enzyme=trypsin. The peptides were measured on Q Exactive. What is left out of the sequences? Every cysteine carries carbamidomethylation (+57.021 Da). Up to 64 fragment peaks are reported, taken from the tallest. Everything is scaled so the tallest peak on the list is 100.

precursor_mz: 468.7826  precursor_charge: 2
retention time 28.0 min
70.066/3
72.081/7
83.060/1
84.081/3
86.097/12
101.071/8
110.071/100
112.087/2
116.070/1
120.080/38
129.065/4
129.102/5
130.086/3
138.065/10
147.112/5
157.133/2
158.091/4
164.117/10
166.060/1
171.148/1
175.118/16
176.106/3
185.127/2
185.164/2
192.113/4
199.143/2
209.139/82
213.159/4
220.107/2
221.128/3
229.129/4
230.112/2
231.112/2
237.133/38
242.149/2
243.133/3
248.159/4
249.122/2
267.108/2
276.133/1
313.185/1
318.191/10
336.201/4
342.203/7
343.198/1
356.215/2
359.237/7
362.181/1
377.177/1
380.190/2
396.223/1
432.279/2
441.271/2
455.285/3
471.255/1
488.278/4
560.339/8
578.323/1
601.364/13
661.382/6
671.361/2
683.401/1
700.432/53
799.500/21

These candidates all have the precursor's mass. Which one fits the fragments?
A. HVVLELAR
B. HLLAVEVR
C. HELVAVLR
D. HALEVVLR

A
b and y ions that find a matching peak: 9 for A, 2 for B, 4 for C and 2 for D.

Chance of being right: 0.99
Identified fragments: imm V 72.081 | imm L/I 86.097 | imm H 110.071 | imm R-NH3 112.087 | internal LA-CO 157.133 | y1-NH3 158.091 | internal VV-CO 171.148 | y1 175.118 | internal LA 185.127 | internal VL-CO 185.164 | internal VV 199.143 | a2 209.139 | internal VL 213.159 | y2-NH3 229.129 | b2 237.133 | internal LE 243.133 | b3-H2O 318.191 | b3 336.201 | y6-NH3++ 342.203 | internal LEL 356.215 | y3 359.237 | internal VVLE 441.271 | internal VLEL 455.285 | y4-NH3 471.255 | y4 488.278 | b5 578.323 | y5 601.364 | y6-NH3 683.401 | y6 700.432 | y7 799.500